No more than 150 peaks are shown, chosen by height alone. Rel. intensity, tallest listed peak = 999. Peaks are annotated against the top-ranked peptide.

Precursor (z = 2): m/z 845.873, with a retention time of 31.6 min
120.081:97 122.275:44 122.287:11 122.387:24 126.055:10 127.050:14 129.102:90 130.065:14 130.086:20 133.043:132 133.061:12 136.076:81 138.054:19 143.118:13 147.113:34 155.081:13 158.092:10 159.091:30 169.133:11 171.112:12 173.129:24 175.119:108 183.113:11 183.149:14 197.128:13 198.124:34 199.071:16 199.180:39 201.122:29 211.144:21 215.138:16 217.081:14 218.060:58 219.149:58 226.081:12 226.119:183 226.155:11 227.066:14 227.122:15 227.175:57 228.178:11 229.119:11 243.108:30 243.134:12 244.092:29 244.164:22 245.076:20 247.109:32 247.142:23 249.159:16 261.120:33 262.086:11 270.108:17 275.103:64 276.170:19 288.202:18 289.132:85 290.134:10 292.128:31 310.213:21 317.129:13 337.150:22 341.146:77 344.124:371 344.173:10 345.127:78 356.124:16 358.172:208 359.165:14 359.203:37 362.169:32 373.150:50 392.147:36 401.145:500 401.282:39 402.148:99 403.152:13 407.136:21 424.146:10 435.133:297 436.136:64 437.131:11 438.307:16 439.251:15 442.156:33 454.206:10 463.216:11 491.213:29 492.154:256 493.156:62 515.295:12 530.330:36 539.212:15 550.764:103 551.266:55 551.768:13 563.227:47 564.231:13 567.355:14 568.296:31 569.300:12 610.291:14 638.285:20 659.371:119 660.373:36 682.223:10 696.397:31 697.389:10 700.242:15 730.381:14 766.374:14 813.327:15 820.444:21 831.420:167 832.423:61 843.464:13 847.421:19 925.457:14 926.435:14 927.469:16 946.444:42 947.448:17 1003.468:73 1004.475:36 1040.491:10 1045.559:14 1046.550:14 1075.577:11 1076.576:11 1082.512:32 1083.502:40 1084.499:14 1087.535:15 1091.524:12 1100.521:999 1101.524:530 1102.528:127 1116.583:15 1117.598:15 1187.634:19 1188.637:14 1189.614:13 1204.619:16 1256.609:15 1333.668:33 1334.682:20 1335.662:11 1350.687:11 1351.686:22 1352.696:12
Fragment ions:
* 175.119 = y1 +R
* 288.202 = y2 +L
* 401.282 = y3 +L
* 530.330 = y4 +E
* 659.371 = y5 +E
* 831.420 = y7 +GD
* 946.444 = y8 +D
* 1003.468 = y9 +G
* 1100.521 = y10 +P
* 550.764 = y10++
* 1256.609 = y12 +GV
* 275.103 = b2 +(pyro)-EY
* 435.133 = b3 +C(cam)
* 492.154 = b4 +G
* 158.092 = y1-NH3
* 1082.512 = y10-H2O
* 1083.502 = y10-NH3
* 247.109 = a2
* 407.136 = a3
* 155.081 = internal-PG
* 169.133 = internal-VP-CO
* 197.128 = internal-VP
* 199.180 = internal-LL-CO
* 215.138 = internal-EL-CO
* 217.081 = internal-DE-CO
* 218.060 = internal-C(cam)G
* 227.066 = internal-DE-H2O
* 227.175 = internal-LL
* 243.134 = internal-EL
* 245.076 = internal-DE
* 270.108 = internal-PGD
* 317.129 = internal-C(cam)GV
* 442.156 = internal-PGDGD
* 133.043 = immonium C(cam)
* 136.076 = immonium Y
* 228.178 = internal-LL iso1
* 436.136 = b3 iso1
* 493.156 = b4 iso1
* 551.266 = y10++ iso1
* 551.768 = y10++ iso2
* 660.373 = y5 iso1
* 832.423 = y7 iso1
* 947.448 = y8 iso1
* 1004.475 = y9 iso1
* 1084.499 = y10-NH3 iso1
* 1101.524 = y10 iso1
* 1102.528 = y10 iso2
What it could be:
1) (pyro)-EYC(cam)GVPGDGDEELLR (confidence 75%)

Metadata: In terms of species, the sample is from Homo sapiens. Sample details: material: serum; clinical group: HLA-conferred type 1 diabetes risk; time: time of delivery. Protease: trypsin. MS/MS on Q Exactive HF, fragmentation by HCD.